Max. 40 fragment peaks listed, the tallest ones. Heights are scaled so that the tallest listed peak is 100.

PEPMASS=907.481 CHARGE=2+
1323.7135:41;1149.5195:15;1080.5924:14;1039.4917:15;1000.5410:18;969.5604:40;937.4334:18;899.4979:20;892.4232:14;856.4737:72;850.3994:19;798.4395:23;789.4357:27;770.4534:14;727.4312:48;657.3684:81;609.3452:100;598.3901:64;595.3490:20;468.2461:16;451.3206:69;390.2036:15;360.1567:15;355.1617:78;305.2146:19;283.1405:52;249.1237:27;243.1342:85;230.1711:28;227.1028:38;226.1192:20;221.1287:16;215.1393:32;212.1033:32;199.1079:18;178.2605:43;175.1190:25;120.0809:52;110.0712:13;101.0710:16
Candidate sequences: {"IEFTPEQIEEFK(tmtpro)": "high, 99%"}
Chemical formula: C78[13C]7H129N15[15N]2O26
Share of listed intensity explained: 48%
Cleavages seen: 8 of 11
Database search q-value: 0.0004
Protein: Myosin light chain 3 (Myl3, P09542)
Species: Mus musculus
Neutral mass: 1812.947 Da
Residues the ladder does not order: I1-E2, P5-Q7
Matched peaks:
451.3206,y1
598.3901,y2
727.4312,y3
856.4737,y4
969.5604,y5
1323.7135,y8
243.1342,b2
390.2036,b3
1080.5924,y6-NH3
215.1393,a2
355.1617,internal PEQ
468.2461,internal PEQI
101.0710,immonium Q
120.0809,immonium F
305.2146,whole tag

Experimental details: The sample was prepared from Mus musculus. Recorded for this sample: material: heart. Protease for the digest: trypsin. Instrument and fragmentation method: Orbitrap Fusion Lumos, HCD.